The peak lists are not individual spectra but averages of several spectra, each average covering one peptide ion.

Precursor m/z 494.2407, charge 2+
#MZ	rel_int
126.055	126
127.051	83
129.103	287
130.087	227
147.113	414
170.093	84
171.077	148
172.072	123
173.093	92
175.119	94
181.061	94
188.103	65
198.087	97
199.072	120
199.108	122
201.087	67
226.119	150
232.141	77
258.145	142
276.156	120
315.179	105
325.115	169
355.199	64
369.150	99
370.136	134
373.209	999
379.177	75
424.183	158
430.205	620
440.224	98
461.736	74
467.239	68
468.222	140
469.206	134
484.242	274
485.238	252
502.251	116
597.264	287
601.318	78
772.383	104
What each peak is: y1 +K = 147.113, y2 +E = 276.156, y3 +P = 373.209, y4 +E = 502.251, y5 +V = 601.318, y7 +GN = 772.383, y8 2+ +S = 430.205, y1-H2O = 129.103, y1-NH3 = 130.087, y2-H2O = 258.145, y3-H2O = 355.199, y4-H2O = 484.242, b2-H2O = 198.087, b2-NH3 = 199.072, b4-H2O = 369.150, b4-NH3 = 370.136, b5-H2O = 468.222, b5-NH3 = 469.206, b6-H2O = 597.264, a2 = 188.103, precursor-H2O 2+ = 485.238, internal GN = 172.072
Possible peptides:
* QSGNVEPEK: 0.99
Modifications: none
Calculated mass: 986.4669 Da
Backbone bonds with an ion: 7 of 8
Protein match: Fe(3+) dicitrate transport protein FecA (fecA, P13036)
Taxon: Escherichia coli
Residues the ladder does not order: G3-N4

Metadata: The sample derives from Escherichia coli. Fragment ions were generated by HCD.